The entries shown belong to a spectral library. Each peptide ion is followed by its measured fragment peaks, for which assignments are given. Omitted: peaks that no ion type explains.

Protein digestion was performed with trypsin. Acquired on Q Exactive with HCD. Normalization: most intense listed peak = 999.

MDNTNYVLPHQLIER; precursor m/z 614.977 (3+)
mz=136.076 rel_int=421 annotation=imm. Y
mz=175.119 rel_int=346 annotation=y(1)
mz=247.075 rel_int=155 annotation=b(2)
mz=310.212 rel_int=132 annotation=int VLP
mz=377.183 rel_int=161 annotation=int NYV
mz=398.228 rel_int=245 annotation=y(6)++
mz=446.755 rel_int=205 annotation=y(7)++
mz=530.329 rel_int=150 annotation=y(4)
mz=658.391 rel_int=235 annotation=y(5)
mz=892.501 rel_int=999 annotation=y(7)
mz=1005.587 rel_int=373 annotation=y(8)
mz=1104.654 rel_int=153 annotation=y(9)
Assignment confidence: 0.99

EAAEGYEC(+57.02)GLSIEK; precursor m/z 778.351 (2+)
mz=129.103 rel_int=999 annotation=y(1)-H2O
mz=130.086 rel_int=268 annotation=y(1)-NH3
mz=136.076 rel_int=615 annotation=imm. Y
mz=147.113 rel_int=425 annotation=y(1)
mz=171.113 rel_int=154 annotation=int GL
mz=173.092 rel_int=641 annotation=a(2)
mz=183.076 rel_int=212 annotation=b(2)-H2O
mz=201.087 rel_int=892 annotation=b(2)
mz=218.058 rel_int=125 annotation=int C(+57.02)G
mz=243.135 rel_int=273 annotation=int IE
mz=258.109 rel_int=277 annotation=int AEG
mz=258.145 rel_int=163 annotation=y(2)-H2O
mz=272.126 rel_int=147 annotation=b(3)
mz=476.273 rel_int=558 annotation=y(4)
mz=646.378 rel_int=264 annotation=y(6)
mz=806.408 rel_int=333 annotation=y(7)
mz=935.454 rel_int=408 annotation=y(8)
mz=1098.506 rel_int=232 annotation=y(9)
mz=1155.534 rel_int=638 annotation=y(10)
mz=1355.625 rel_int=135 annotation=y(12)
Assignment confidence: 0.99

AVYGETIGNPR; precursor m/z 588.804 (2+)
mz=136.076 rel_int=999 annotation=imm. Y
mz=143.118 rel_int=472 annotation=a(2)
mz=171.113 rel_int=145 annotation=b(2)
mz=175.119 rel_int=123 annotation=y(1)
mz=187.072 rel_int=149 annotation=int GE
mz=193.097 rel_int=50 annotation=int YG-CO
mz=215.139 rel_int=71 annotation=int TI
mz=221.092 rel_int=164 annotation=int YG
mz=255.146 rel_int=158 annotation=y(2)-NH3
mz=272.172 rel_int=180 annotation=y(2)
mz=350.136 rel_int=59 annotation=int YGE
mz=443.237 rel_int=403 annotation=y(4)
mz=556.321 rel_int=229 annotation=y(5)
mz=657.369 rel_int=406 annotation=y(6)
mz=786.407 rel_int=128 annotation=y(7)
mz=843.431 rel_int=469 annotation=y(8)
mz=1006.495 rel_int=454 annotation=y(9)
Assignment confidence: 0.99